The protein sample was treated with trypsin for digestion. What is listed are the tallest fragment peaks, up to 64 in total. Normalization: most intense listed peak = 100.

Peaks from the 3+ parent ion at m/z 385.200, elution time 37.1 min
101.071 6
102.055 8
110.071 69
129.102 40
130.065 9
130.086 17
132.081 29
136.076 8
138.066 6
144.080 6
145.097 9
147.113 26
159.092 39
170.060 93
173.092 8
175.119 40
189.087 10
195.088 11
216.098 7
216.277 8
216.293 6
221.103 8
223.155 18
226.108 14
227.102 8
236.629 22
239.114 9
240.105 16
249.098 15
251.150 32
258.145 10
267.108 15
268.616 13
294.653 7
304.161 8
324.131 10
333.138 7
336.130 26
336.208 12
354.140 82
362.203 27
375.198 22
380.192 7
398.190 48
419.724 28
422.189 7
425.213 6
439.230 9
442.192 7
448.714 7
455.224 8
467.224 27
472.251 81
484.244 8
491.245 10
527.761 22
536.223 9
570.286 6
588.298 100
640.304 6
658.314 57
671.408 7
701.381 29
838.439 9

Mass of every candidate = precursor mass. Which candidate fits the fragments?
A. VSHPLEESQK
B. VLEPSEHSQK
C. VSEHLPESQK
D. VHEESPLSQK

C.

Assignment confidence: secure
Annotation:
immonium Q	101.071
immonium E	102.055
immonium H	110.071
y1-H2O	129.102
y1-NH3	130.086
y1	147.113
y3-NH3^2	173.092
y2-NH3	258.145
y5^2	294.653
internal SEH-H2O	336.130
internal SEH	354.140
y3	362.203
internal EHL	380.192
y7^2	419.724
internal PESQ	442.192
internal SEHL	467.224
y8^2	484.244
y4	491.245
y9^2	527.761
y5-H2O	570.286
y5	588.298
y6	701.381
y7	838.439